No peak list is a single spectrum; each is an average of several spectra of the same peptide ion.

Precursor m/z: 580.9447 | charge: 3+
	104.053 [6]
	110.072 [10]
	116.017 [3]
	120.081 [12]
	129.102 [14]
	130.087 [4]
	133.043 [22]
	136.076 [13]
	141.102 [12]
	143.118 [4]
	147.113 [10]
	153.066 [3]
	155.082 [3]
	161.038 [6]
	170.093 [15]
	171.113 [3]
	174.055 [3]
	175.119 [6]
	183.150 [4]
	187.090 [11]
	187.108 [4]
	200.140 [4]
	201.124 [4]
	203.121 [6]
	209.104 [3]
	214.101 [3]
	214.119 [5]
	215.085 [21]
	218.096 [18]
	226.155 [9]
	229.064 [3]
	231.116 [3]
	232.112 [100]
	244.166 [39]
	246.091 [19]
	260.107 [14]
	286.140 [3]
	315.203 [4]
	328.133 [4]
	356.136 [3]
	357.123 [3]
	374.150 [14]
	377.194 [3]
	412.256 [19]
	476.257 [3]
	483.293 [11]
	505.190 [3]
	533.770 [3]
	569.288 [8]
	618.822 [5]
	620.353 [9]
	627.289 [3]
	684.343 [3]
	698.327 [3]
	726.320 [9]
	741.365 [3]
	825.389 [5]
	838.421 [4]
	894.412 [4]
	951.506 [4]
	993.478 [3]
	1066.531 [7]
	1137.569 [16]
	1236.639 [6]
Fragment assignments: a2 = 232.112 | y2 = 244.166 | a1 = 133.043 | int(NM) = 246.091 | y4 = 412.256 | int(NM-CO) = 218.096 | y10 = 1137.569 | y1-H2O = 129.102 | b2 = 260.107 | b3 = 374.150 | y5 = 483.293 | Imm-H = 110.072 | y1 = 147.113 | y2-H2O = 226.155 | y6 = 620.353 | y10^2+ = 569.288 | y9 = 1066.531 | int(MV-CO) = 203.121 | y11 = 1236.639 | Imm-M = 104.053 | y11^2+ = 618.822 | int(VN) = 214.119 | y1-NH3 = 130.087 | y8 = 951.506 | y7 = 838.421 | int(VA-CO) = 143.118 | y3 = 315.203 | int(VA) = 171.113 | int(HAPA) = 377.194 | y13^2+ = 741.365 | y9^2+ = 533.770 | b3-NH3 = 357.123 | b4 = 505.190 | int(MV) = 231.116 | y8^2+ = 476.257 | int(VAD) = 286.140 | int(HA) = 209.104 | b3-H2O = 356.136 | y12^2+ = 684.343
Putative peptide: C[+57.0215]VNMVADLW[+31.9898]HAPAPK, probability 99%
Modifications: carbamidomethylation on C1 and dioxidation on W9
Elemental formula: C76H117N21O22S2
Explained intensity: 73%
Order taken from the database: C1-V2

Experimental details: Biological source: Escherichia coli. The fragments were produced by HCD.